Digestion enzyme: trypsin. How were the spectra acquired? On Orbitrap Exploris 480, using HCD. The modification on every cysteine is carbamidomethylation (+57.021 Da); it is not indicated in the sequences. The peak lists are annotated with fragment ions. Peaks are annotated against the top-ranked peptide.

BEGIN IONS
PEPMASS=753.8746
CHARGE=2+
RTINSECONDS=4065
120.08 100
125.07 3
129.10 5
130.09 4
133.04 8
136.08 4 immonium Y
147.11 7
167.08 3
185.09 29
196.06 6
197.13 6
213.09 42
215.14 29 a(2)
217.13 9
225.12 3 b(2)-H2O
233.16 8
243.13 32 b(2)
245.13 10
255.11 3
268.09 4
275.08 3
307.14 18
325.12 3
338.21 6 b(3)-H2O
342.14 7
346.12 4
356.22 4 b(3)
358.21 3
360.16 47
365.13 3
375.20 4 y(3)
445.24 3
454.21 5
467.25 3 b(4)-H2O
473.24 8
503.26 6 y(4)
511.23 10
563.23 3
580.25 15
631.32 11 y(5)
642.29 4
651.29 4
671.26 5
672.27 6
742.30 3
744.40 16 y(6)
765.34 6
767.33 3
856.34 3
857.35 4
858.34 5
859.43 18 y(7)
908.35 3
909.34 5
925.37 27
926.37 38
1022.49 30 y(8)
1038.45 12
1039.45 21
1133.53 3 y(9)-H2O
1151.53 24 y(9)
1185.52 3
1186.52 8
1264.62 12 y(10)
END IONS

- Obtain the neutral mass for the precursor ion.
  1505.735 Da = 2 × (m/z − 1.00728).

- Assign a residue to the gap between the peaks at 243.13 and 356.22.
  Difference 113.09, in line with leucine or isoleucine (L/I) (residue mass 113.08).

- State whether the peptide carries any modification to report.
  Modifications to report: none.

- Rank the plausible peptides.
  {"ELLEYDLQQREA": 0.99}

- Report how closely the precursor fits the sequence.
  The error is -1.0 ppm relative to the theoretical m/z of 753.8754.

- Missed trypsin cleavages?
  It contains 1, located after R10.

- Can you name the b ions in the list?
  b2 and b3.